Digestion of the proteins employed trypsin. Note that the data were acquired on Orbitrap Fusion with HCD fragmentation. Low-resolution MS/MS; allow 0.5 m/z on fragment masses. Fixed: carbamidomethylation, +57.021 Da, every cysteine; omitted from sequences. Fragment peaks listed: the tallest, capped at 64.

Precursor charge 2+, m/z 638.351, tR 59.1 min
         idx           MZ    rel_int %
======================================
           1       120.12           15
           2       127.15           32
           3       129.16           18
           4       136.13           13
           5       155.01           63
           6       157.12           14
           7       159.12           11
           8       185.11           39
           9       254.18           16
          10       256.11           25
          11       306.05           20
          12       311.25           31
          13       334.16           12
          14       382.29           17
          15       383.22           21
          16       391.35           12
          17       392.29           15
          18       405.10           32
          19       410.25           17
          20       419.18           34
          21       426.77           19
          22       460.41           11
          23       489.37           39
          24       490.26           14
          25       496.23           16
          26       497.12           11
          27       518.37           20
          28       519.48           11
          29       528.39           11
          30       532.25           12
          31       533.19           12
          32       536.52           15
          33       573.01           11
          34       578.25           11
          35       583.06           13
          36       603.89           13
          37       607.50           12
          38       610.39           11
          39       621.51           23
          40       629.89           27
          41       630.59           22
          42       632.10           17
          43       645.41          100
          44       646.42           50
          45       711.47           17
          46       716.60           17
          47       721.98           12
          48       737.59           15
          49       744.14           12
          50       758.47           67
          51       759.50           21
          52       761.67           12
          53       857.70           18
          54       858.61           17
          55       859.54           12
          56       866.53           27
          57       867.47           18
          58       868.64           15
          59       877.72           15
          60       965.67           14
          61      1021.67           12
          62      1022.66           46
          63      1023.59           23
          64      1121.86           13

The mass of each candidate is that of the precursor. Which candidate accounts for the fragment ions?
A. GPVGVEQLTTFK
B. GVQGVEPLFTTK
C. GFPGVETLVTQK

Answer: A

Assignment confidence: confident
Labelled peaks:
120.12: imm F
127.15: a2
129.16: y1-H2O
155.01: b2
254.18: b3
311.25: b4
382.29: a5
392.29: b5-H2O
410.25: b5
496.23: y4
737.59: y6
866.53: y7
867.47: y7+i
965.67: y8
1022.66: y9
1023.59: y9+i
1121.86: y10